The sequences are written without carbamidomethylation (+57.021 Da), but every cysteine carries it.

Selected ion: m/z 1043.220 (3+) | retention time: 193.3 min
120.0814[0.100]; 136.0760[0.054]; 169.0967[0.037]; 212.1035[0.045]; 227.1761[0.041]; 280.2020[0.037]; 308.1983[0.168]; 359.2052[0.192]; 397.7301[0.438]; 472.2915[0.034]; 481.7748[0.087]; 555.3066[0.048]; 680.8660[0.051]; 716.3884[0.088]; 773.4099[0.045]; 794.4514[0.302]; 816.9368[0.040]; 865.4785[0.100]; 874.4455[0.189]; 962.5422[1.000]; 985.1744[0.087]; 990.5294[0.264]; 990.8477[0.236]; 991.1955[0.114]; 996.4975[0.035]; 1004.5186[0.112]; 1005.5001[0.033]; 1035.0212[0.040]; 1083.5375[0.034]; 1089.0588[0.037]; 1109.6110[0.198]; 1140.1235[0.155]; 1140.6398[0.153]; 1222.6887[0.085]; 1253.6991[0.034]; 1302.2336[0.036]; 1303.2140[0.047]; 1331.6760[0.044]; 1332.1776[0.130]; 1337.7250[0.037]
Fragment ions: 359.2052 [y(3) +PSR] | 472.2915 [y(4) +I] | 794.4514 [y(7) +PPQ] | 397.7301 [y(7)++] | 865.4785 [y(8) +A] | 962.5422 [y(9) +P] | 481.7748 [y(9)++] | 1109.6110 [y(10) +F] | 555.3066 [y(10)++] | 1222.6887 [y(11) +L] | 1337.7250 [y(12) +D] | 1331.6760 [y(25)++] | 990.5294 [y(28)+++ +PPI] | 1083.5375 [b(21)++] | 169.0967 [int. AP] | 308.1983 [int. PPI] | 120.0814 [imm. F] | 1332.1776 [y(25)++ isotope]
Potential peptides:
1. SAPPIPSRPGPQSVFANSDLFPAPPQIPSR (highly likely, 90%)
Modified residues: none
Formula: C142H219N39O41
Theoretical neutral mass: 3126.6251 Da
Matched intensity: 66%
Protein: Dynamin-2 (DNM2, P50570)
Position in protein: 805-834
Protein's organism: Homo sapiens

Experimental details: Organism: Homo sapiens. The method of fragmentation was HCD.